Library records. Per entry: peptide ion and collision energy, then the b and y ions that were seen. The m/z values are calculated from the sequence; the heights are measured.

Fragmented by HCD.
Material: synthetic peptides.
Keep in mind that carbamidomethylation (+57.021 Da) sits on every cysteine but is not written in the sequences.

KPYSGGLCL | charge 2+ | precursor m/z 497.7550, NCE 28
[
(132.102, 257) <y1>
(226.155, 33) <b2>
(292.133, 355) <y2>
(295.650, 4) <b6²⁺>
(352.192, 30) <b7²⁺>
(389.218, 41) <b3>
(405.217, 7) <y3>
(432.208, 40) <b8²⁺>
(476.250, 22) <b4>
(519.260, 5) <y5>
(533.272, 14) <b5>
(590.293, 201) <b6>
(606.292, 8) <y6>
(703.377, 999) <b7>
(863.408, 434) <b8>
]

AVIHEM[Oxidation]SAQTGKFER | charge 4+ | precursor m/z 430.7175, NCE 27
[
(171.113, 118) <b2>
(175.119, 84) <y1>
(318.677, 29) <y5²⁺>
(369.201, 51) <y6²⁺>
(433.230, 34) <y7²⁺>
(451.230, 97) <y3>
(468.749, 31) <y8²⁺>
(479.558, 690) <y12³⁺>
(512.265, 87) <y9²⁺>
(517.252, 999) <y13³⁺>
(550.275, 228) <y14³⁺>
(579.325, 39) <y4>
(585.782, 59) <y10²⁺>
(636.346, 104) <y5>
(650.304, 337) <y11²⁺>
(697.334, 11) <b6>
(718.833, 123) <y12²⁺>
(737.394, 126) <y6>
(865.453, 30) <y7>
]

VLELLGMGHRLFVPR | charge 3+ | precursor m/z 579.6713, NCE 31
[
(175.119, 29) <y1>
(213.160, 230) <b2>
(272.172, 17) <y2>
(342.202, 108) <b3>
(455.286, 17) <b4>
(491.291, 31) <y8²⁺>
(556.811, 16) <y9²⁺>
(585.322, 422) <y10²⁺>
(641.864, 407) <y11²⁺>
(698.406, 398) <y12²⁺>
(762.927, 999) <y13²⁺>
(819.469, 217) <y14²⁺>
]